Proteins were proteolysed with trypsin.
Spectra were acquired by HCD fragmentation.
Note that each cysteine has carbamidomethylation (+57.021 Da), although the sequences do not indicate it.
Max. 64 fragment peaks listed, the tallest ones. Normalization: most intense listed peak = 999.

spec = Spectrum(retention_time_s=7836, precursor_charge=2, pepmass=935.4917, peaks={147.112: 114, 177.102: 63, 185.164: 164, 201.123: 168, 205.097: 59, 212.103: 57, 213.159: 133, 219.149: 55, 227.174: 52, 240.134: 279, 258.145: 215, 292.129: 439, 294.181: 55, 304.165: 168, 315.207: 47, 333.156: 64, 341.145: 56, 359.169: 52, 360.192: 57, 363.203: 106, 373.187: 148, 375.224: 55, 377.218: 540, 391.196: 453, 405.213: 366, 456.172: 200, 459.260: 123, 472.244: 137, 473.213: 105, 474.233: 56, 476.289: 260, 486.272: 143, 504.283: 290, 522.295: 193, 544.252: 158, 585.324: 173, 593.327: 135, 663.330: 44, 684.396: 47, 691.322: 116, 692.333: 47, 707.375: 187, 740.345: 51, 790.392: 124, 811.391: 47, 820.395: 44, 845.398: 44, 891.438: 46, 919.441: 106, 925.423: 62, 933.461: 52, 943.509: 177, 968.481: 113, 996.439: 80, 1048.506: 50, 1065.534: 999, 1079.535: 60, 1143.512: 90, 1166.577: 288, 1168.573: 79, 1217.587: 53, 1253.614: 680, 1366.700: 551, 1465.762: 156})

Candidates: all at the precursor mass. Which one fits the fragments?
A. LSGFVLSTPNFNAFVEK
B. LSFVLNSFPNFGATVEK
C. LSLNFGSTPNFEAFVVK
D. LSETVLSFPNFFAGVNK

Choice A (LSGFVLSTPNFNAFVEK).

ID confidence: near certain
Peak assignments:
mz,ion
147.112,y(1) +K
375.224,y(3) +VE
522.295,y(4) +F
593.327,y(5) +A
707.375,y(6) +N
968.481,y(8) +NF
1065.534,y(9) +P
1166.577,y(10) +T
1253.614,y(11) +S
1366.700,y(12) +L
1465.762,y(13) +V
201.123,b(2) +LS
258.145,b(3) +G
405.213,b(4) +F
504.283,b(5) +V
1048.506,y(9)-NH3
240.134,b(3)-H2O
486.272,b(5)-H2O
377.218,a(4)
476.289,a(5)
177.102,GF-CO internal
185.164,VL-CO internal
205.097,GF internal
212.103,PN internal
213.159,VL internal
292.129,SGF internal
304.165,GFV internal
333.156,FNA internal
359.169,PNF internal
391.196,SGFV internal
473.213,PNFN internal
544.252,PNFNA internal
691.322,PNFNAF internal